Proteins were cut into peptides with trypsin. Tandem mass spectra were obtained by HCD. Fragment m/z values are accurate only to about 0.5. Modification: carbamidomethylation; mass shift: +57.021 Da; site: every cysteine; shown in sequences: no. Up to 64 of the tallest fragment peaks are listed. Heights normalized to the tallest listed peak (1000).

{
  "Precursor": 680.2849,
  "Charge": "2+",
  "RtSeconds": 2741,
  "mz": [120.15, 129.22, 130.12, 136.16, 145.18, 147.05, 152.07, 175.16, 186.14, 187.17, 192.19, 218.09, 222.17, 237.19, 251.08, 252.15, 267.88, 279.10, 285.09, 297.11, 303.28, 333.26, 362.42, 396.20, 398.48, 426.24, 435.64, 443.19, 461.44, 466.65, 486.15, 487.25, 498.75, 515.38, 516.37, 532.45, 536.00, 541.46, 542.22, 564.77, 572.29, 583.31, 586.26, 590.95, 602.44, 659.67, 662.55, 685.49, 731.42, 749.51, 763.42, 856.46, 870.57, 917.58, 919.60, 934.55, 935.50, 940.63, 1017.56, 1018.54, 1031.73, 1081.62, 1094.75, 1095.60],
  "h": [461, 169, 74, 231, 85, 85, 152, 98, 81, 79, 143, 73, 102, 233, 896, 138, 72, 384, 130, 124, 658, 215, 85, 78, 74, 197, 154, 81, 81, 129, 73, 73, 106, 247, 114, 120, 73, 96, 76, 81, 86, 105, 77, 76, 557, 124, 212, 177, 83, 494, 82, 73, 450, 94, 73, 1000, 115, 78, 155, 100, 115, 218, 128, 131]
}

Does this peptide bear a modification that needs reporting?
Modified: yes (oxidation on M6).

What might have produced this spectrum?
DYFGQM(ox)SPDQR
Match confidence: 99%
Alternatives: none found

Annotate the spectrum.
120.15: F immonium, 136.16: Y immonium, 175.16: y(1), 251.08: a(2), 279.10: b(2), 303.28: y(2), 398.48: a(3), 426.24: b(3), 515.38: y(4), 516.37: y(4) iso1, 541.46: y(9)++, 602.44: y(5), 731.42: y(6)-H2O, 749.51: y(6), 934.55: y(8), 935.50: y(8) iso1, 1081.62: y(9)

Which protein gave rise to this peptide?
EF-hand domain-containing protein (DR_2240, Q9RS87), residues 53 to 63.